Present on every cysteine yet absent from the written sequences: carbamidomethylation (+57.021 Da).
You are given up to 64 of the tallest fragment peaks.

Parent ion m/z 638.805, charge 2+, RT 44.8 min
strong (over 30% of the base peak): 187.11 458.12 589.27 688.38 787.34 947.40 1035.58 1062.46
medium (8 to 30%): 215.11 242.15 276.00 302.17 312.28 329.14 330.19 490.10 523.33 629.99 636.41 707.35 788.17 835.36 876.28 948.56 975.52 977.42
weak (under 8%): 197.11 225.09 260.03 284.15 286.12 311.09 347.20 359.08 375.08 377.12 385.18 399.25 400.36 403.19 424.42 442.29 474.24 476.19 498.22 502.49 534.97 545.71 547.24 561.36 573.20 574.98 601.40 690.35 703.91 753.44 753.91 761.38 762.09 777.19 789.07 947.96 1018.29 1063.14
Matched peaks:
* 458.12 = y4
* 589.27 = y5 +M
* 688.38 = y6 +V
* 787.34 = y7 +V
* 947.40 = y8 +C
* 474.24 = y8^2+
* 1062.46 = y9 +D
* 215.11 = b2 +LT
* 330.19 = b3 +D
* 490.10 = b4 +C
* 975.52 = b8
* 284.15 = y3-H2O
* 197.11 = b2-H2O
* 312.28 = b3-H2O
* 187.11 = y2 or a2
* 302.17 = y3 or a3
* 629.99 = prec-H2O^2+
* 788.17 = y7 13C
Peptide call: LTDCVVMRDPA (confidence 99%)
Mods: only the fixed ones
Calculated monoisotopic mass: 1275.5951 Da
Intensity explained: 55%
Bonds covered: 7 of 10
Organism: Mus musculus
Neutral mass: 1275.595 Da
Cleavage: one end was not made by the enzyme

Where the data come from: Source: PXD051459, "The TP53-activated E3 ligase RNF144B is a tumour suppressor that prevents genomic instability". In terms of species, the sample is from Mus musculus. The sample: material: oncogene-expressing (E1A, HRas G12V) mouse embryonic fibroblasts; genotype: Rnf144b knockdown (shRNA); medium: DMEM with 10% FBS. Peptides were generated by digestion with trypsin. Acquisition: HCD on Orbitrap Eclipse. Fragment masses are of low resolution, good to about 0.5 m/z.